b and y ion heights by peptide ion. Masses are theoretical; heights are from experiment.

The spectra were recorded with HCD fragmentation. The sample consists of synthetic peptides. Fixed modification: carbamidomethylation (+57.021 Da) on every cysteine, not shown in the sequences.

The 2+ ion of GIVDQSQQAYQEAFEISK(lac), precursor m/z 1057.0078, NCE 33
171.1128, int 1.000 <b2>
270.1812, int 0.373 <b3>
385.2082, int 0.300 <b4>
513.2667, int 0.096 <b5>
895.4407, int 0.542 <y7>
927.4531, int 0.134 <b9>
1023.4993, int 0.446 <y8>
1186.5626, int 0.650 <y9>
1257.5997, int 0.792 <y10>
1385.6583, int 0.246 <y11>
1600.7489, int 0.337 <y13>
1843.8345, int 0.098 <y15>

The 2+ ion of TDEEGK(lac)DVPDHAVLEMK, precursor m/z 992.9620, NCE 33
147.1128, int 0.146 <y1>
217.0819, int 0.367 <b2>
278.1533, int 0.365 <y2>
346.1245, int 0.291 <b3>
407.1959, int 0.149 <y3>
475.1671, int 0.109 <b4>
520.2800, int 0.153 <y4>
532.1885, int 0.055 <b5>
619.3484, int 0.117 <y5>
690.3855, int 0.140 <y6>
732.3046, int 0.075 <b6>
755.8821, int 0.072 <y13++>
827.4444, int 0.209 <y7>
847.3316, int 0.172 <b7>
884.9247, int 0.077 <y15++>
1039.5240, int 1.000 <y9>
1138.5925, int 0.204 <y10>
1253.6195, int 0.283 <y11>
1465.6442, int 0.102 <b13>
1510.7570, int 0.113 <y13>
1707.7708, int 0.064 <b15>

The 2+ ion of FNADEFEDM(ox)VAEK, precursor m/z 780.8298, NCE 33
147.1128, int 0.246 <y1>
262.1186, int 1.000 <b2>
276.1554, int 0.111 <y2>
333.1557, int 0.180 <b3>
347.1925, int 0.252 <y3>
446.2609, int 0.098 <y4>
448.1827, int 0.103 <b4>
593.2963, int 0.124 <y5>
708.3232, int 0.085 <y6>
837.3658, int 0.344 <y7>
984.4343, int 0.318 <y8>
1113.4769, int 0.225 <y9>
1228.5038, int 0.172 <y10>
1299.5409, int 0.282 <y11>

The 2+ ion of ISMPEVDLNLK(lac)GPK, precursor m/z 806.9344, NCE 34
147.1128, int 0.120 <y1>
201.1234, int 0.334 <b2>
244.1656, int 0.125 <y2>
301.1870, int 0.363 <y3>
501.3031, int 0.249 <y4>
614.3872, int 0.139 <y5>
641.3561, int 0.676 <y11++>
706.8763, int 0.047 <y12++>
728.4301, int 0.256 <y6>
841.5142, int 0.314 <y7>
956.5411, int 0.652 <y8>
1055.6095, int 0.829 <y9>
1184.6521, int 0.419 <y10>
1281.7048, int 1.000 <y11>
1499.7775, int 0.064 <y13>

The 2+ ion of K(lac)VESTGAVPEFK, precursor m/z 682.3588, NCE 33
147.1128, int 0.142 <y1>
294.1812, int 0.236 <y2>
300.1918, int 0.183 <b2>
423.2238, int 1.000 <y3>
429.2344, int 0.126 <b3>
516.2664, int 0.012 <b4>
520.2766, int 0.811 <y4>
619.3450, int 0.061 <y5>
674.3356, int 0.018 <b6>
690.3821, int 0.022 <y6>
745.3727, int 0.020 <b7>
747.4036, int 0.071 <y7>
848.4512, int 0.076 <y8>
935.4833, int 0.124 <y9>
1064.5259, int 0.240 <y10>
1163.5942, int 0.049 <y11>

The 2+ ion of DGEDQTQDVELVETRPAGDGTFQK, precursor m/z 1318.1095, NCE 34
147.1128, int 0.271 <y1>
417.1252, int 0.633 <b4>
580.3090, int 1.000 <y5>
920.4472, int 0.365 <y9>
1177.5961, int 0.694 <y11>
1306.6385, int 0.993 <y12>
1405.7070, int 0.700 <y13>
1518.7911, int 0.728 <y14>

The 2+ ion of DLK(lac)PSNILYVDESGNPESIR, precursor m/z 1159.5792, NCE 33
175.1190, int 0.158 <y1>
229.1183, int 0.081 <b2>
288.2030, int 0.048 <y2>
375.2350, int 0.208 <y3>
429.2344, int 0.579 <b3>
504.2776, int 0.026 <y4>
601.3304, int 0.376 <y5>
715.3734, int 0.073 <y6>
772.3948, int 0.156 <y7>
840.4462, int 0.095 <b7>
859.4176, int 0.313 <b15++>
859.4268, int 0.313 <y8>
945.4656, int 0.027 <y17++>
953.5302, int 0.019 <b8>
988.4694, int 0.557 <y9>
1103.4963, int 0.798 <y10>
1202.5648, int 0.674 <y11>
1365.6281, int 1.000 <y12>
1478.7122, int 0.790 <y13>
1591.7963, int 0.140 <y14>
1705.8391, int 0.062 <y15>
1792.8712, int 0.069 <y16>
1889.9240, int 0.551 <y17>

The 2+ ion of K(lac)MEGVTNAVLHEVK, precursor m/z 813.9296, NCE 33
147.1128, int 0.745 <y1>
246.1812, int 0.454 <y2>
332.1638, int 0.940 <b2>
398.2398, int 0.163 <y7++>
461.2065, int 1.000 <b3>
512.2827, int 0.876 <y4>
625.3668, int 0.400 <y5>
718.3440, int 0.180 <b6>
795.4723, int 0.250 <y7>
909.5153, int 0.390 <y8>
1010.5629, int 0.695 <y9>
1166.6528, int 0.744 <y11>
1295.6954, int 0.522 <y12>

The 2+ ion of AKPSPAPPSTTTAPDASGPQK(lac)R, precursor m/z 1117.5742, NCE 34
175.1190, int 0.081 <y1>
481.2769, int 0.040 <b5>
552.3140, int 0.062 <b6>
744.3999, int 0.085 <y6>
815.4370, int 0.433 <y7>
841.9208, int 1.000 <y16++>
925.9658, int 0.072 <y18++>
1018.0082, int 0.150 <y20++>
1027.5167, int 0.349 <y9>
1098.5538, int 0.101 <y10>
1199.6014, int 0.098 <y11>
1300.6492, int 0.079 <y12>
1401.6969, int 0.087 <y13>
1488.7289, int 0.099 <y14>
1585.7816, int 0.191 <y15>
1682.8344, int 0.480 <y16>
1850.9243, int 0.083 <y18>
1937.9563, int 0.056 <y19>

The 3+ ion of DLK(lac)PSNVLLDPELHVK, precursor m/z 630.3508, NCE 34
147.1128, int 0.462 <y1>
229.1183, int 0.199 <b2>
246.1812, int 0.243 <y2>
361.7134, int 0.197 <y6++>
383.2401, int 0.225 <y3>
429.2344, int 0.599 <b3>
470.2609, int 0.038 <b8++>
496.3242, int 0.129 <y4>
625.3668, int 0.051 <y5>
722.4196, int 1.000 <y6>
727.3621, int 0.120 <b6>
826.4305, int 0.288 <b7>
837.4465, int 0.299 <y7>
887.5091, int 0.263 <y15++>
950.5306, int 0.405 <y8>
1063.6146, int 0.224 <y9>

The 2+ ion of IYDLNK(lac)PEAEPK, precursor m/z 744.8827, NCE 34
147.1128, int 0.128 <y1>
244.1656, int 0.560 <y2>
277.1547, int 0.154 <b2>
373.2082, int 0.044 <y3>
392.1816, int 0.488 <b3>
444.2453, int 0.162 <y4>
619.3086, int 0.041 <b5>
670.3406, int 1.000 <y6>
819.4247, int 0.078 <b6>
870.4567, int 0.220 <y7>
984.4996, int 0.321 <y8>
1097.5837, int 0.184 <y9>
1212.6107, int 0.509 <y10>
1375.6740, int 0.114 <y11>

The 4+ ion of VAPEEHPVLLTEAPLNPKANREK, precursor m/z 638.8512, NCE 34
147.1128, int 0.187 <y1>
171.1128, int 0.716 <b2>
397.2082, int 0.038 <b4>
413.2386, int 0.078 <y11+++>
421.7458, int 0.237 <y7++>
478.7672, int 0.141 <y8++>
583.8356, int 1.000 <y10++>
619.3542, int 0.508 <y11++>
683.8755, int 0.210 <y12++>
719.3989, int 0.046 <y19+++>
734.3994, int 0.423 <y13++>
760.3624, int 0.069 <b7>
762.4131, int 0.082 <y20+++>
790.9414, int 0.159 <y14++>
794.7640, int 0.420 <y21+++>
842.4843, int 0.809 <y7>
847.4834, int 0.190 <y15++>
945.5440, int 0.290 <y17++>
956.5272, int 0.375 <y8>
1069.6113, int 0.191 <y9>
1166.6641, int 0.881 <y10>
1237.7012, int 0.170 <y11>
1366.7438, int 0.096 <y12>
1467.7914, int 0.118 <y13>

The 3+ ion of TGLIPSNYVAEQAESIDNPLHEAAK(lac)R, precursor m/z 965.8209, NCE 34
159.0764, int 0.147 <b2>
175.1190, int 0.121 <y1>
272.1605, int 1.000 <b3>
375.2350, int 0.049 <y2>
385.2445, int 0.057 <b4>
392.2090, int 0.022 <y6++>
446.2722, int 0.067 <y3>
497.2774, int 0.031 <y8++>
517.3093, int 0.177 <y4>
554.2989, int 0.031 <y9++>
611.8124, int 0.015 <y10++>
646.3519, int 0.184 <y5>
668.3544, int 0.007 <y11++>
711.8704, int 0.045 <y12++>
776.3917, int 0.031 <y13++>
783.4108, int 0.229 <y6>
811.9103, int 0.058 <y14++>
875.9396, int 0.034 <y15++>
896.4948, int 0.046 <y7>
940.4609, int 0.057 <y16++>
975.9794, int 0.184 <y17++>
993.5476, int 0.293 <y8>
1025.5137, int 0.123 <y18++>
1107.0453, int 0.048 <y19++>
1107.5906, int 0.272 <y9>
1164.0668, int 0.033 <y20++>
1207.5828, int 0.062 <y21++>
1222.6174, int 0.194 <y10>
1256.1091, int 0.308 <y22++>
1312.6511, int 0.009 <y23++>
1335.7015, int 0.066 <y11>
1422.7335, int 0.164 <y12>
1551.7761, int 0.100 <y13>
1622.8132, int 0.119 <y14>
1750.8718, int 0.064 <y15>
1879.9144, int 0.045 <y16>
1950.9515, int 0.075 <y17>